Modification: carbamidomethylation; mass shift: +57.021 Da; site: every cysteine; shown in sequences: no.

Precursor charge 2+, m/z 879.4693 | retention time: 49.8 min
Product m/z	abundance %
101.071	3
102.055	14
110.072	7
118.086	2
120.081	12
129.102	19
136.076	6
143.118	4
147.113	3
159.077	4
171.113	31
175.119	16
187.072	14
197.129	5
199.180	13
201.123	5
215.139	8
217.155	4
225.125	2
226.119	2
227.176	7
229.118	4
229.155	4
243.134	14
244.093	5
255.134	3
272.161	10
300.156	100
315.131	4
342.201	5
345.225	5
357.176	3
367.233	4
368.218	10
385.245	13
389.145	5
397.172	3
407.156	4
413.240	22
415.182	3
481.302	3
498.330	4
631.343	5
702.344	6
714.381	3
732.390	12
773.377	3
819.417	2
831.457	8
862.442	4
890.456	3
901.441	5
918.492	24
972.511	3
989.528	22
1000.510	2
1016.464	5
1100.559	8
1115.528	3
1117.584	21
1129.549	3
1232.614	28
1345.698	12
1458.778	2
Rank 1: IGELLDQASVTREEVV - 0.99
Molecular formula: C75H128N20O28; Monoisotopic mass: 1756.9207 Da; Organism: Homo sapiens; Measured neutral mass: 1756.924 Da; Order not shown by the fragments: I1-G2, R12-E14
Assignments:
* 118.086 = y1
* 217.155 = y2
* 631.343 = y5
* 732.390 = y6
* 831.457 = y7
* 918.492 = y8
* 989.528 = y9
* 1117.584 = y10
* 1232.614 = y11
* 1345.698 = y12
* 1458.778 = y13
* 171.113 = b2
* 300.156 = b3
* 413.240 = b4
* 714.381 = y6-H2O
* 1100.559 = y10-NH3
* 143.118 = a2
* 272.161 = a3
* 385.245 = a4
* 159.077 = int(AS)
* 187.072 = int(GE)
* 199.180 = int(LL-CO)
* 201.123 = int(VT)
* 215.139 = int(EL-CO)
* 225.125 = int(EL-H2O)
* 227.176 = int(LL)
* 229.118 = int(LD)
* 243.134 = int(EL)
* 244.093 = int(DQ)
* 315.131 = int(DQA)
* 342.201 = int(LLD)
* 357.176 = int(LDQ)
* 101.071 = Imm-Q
* 102.055 = Imm-E

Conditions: The sample under study is from Homo sapiens. Fragmentation | HCD.